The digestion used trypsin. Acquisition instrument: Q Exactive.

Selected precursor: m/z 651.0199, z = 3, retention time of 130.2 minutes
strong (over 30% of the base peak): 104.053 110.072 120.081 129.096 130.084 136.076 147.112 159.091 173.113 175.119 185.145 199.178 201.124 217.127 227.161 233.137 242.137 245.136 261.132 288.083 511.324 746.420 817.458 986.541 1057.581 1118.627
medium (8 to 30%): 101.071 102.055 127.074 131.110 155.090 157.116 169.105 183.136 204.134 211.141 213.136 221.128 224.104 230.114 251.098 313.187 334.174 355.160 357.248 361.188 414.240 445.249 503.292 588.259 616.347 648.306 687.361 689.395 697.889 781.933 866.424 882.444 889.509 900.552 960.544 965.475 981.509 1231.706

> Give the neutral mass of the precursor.
1950.038 Da; that is (m/z − 1.00728) times 3.

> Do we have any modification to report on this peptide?
No.

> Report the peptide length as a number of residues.
The peptide has 20 residues.

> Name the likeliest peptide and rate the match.
SGPFAPYLSAAAHAVPGPLK
Posterior probability: 99%
Alternative assignments: n/a

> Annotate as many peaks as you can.
y5	511.32
Imm-F	120.08
y15++	746.42
Imm-Y	136.08
Imm-H	110.07
y12	1118.63
y1	147.11
y1-NH3	130.08
y3	357.25
y9	889.51
int. SAA	230.11
y16++	781.93
y14++	697.89
y13	1231.71
y10	960.54
b3-H2O	224.10

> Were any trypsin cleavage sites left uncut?
No, none.

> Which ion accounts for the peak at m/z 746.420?
m/z 746.420 represents y15++, namely the last 15 residues (PYLSAAAHAVPGPLK), charge 2+.